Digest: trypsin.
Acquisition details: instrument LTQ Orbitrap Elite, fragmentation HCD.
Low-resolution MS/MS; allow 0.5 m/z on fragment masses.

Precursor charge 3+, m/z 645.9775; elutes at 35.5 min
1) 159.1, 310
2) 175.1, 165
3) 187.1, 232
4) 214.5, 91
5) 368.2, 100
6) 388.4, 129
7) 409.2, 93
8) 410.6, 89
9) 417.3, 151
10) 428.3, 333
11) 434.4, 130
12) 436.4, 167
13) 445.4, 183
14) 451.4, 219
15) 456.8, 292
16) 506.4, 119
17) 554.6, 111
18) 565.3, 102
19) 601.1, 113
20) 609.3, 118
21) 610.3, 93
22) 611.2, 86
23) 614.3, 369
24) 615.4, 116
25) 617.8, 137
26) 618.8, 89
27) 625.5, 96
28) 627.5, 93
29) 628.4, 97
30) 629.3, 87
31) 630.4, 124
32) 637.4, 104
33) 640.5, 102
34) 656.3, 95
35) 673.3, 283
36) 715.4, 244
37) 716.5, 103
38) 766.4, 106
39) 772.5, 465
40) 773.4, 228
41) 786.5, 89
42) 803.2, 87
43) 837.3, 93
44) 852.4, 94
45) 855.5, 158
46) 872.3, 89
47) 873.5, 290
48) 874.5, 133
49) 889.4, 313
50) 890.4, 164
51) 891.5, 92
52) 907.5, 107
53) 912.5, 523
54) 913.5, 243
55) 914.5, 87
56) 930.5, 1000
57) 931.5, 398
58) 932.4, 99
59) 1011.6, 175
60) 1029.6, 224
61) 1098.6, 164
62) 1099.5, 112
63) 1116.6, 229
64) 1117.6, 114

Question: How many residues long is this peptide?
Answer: 18 residues in total.

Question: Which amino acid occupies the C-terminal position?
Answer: R, that is, arginine.

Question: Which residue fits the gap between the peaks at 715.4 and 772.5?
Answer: A residue mass of 57.0, that of glycine (G), matches the observed gap of 57.1.

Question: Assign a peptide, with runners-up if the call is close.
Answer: VSSNGNNFSVGTGTYYIR, confident, 99%

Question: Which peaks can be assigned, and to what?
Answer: {"a2": 159.1, "y1": 175.1, "b2": 187.1, "a5": 417.3, "b5-NH3": 428.3, "b9-H2O^2 or b5": 445.4, "y3": 451.4, "y4": 614.3, "y4 isotope": 615.4, "b7-NH3": 656.3, "b7": 673.3, "y5": 715.4, "y5 isotope": 716.5, "y6": 772.5, "y6 isotope": 773.4, "y7-H2O": 855.5, "y7": 873.5, "y7 isotope": 874.5, "b9-H2O": 889.4, "b9-H2O isotope": 890.4, "b9": 907.5, "y8-H2O": 912.5, "y8": 930.5, "y8 isotope": 931.5, "y9": 1029.6, "y10": 1116.6, "y10 isotope": 1117.6}

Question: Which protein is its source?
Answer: Peptidase domain protein (Ccel_2583, B8I6R9, Ruminiclostridium cellulolyticum), residues 299 to 316.

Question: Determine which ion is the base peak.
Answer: m/z 930.5 is y8: the last 8 residues (GTGTYYIR), charge 1+.

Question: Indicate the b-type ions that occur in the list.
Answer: b2, b7 and b9.

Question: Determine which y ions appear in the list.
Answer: y1, y3, y4, y5, y6, y7, y8, y9 and y10.